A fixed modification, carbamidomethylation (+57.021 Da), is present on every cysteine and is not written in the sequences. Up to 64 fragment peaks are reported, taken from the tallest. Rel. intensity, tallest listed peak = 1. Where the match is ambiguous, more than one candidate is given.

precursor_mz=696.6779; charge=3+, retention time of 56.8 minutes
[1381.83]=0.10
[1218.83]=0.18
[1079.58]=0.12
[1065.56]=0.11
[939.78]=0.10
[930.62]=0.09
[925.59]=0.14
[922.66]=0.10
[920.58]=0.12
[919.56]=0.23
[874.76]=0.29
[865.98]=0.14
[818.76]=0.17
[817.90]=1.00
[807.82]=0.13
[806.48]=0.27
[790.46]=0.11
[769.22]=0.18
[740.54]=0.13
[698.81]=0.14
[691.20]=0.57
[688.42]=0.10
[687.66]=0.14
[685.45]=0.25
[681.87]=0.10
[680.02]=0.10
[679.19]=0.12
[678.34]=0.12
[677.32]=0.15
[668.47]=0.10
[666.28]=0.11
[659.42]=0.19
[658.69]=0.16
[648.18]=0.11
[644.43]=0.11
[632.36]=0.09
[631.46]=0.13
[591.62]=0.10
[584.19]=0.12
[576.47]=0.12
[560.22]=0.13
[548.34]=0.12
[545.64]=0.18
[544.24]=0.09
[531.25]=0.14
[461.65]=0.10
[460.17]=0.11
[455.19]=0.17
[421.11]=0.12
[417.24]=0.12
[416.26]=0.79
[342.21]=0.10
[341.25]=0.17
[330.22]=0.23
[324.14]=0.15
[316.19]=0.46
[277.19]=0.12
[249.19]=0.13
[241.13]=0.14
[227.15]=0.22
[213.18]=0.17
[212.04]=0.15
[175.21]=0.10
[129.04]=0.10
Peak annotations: 175.21 y1, 416.26 y4, 531.25 y5, 659.42 y6, 330.22 y6++, 806.48 y7, 919.56 y8, 560.22 y10++, 740.54 y13++, 769.22 y14++, 817.90 y15++, 545.64 y15+++, 874.76 y16++, 212.04 b2, 341.25 b3, 455.19 b4, 324.14 b3-NH3, 576.47 b11-H2O++, 417.24 y4 13C, 920.58 y8 13C
Potential peptides:
* NPENPGVTCSIIFKDPSGR - confident
Mods: only the fixed ones
Chemical formula: C89H142N26O30S
Calculated mass: 2087.0106 Da
Matched intensity: 43%
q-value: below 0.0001
Protein match: Transmembrane protein (TGME49_238100, A0A125YUL0)
Residues: 81-99
Species: Toxoplasma gondii
Precursor neutral mass: 2087.012 Da
Order taken from the database: N1-P2, V7-C9, S10-I11, P16-G18

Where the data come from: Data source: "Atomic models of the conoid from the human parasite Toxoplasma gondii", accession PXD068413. Organism(s): Toxoplasma gondii. Enzyme used for proteolysis: trypsin. MS instrument: Orbitrap Eclipse. MS2 resolution: low (0.5 m/z tolerance).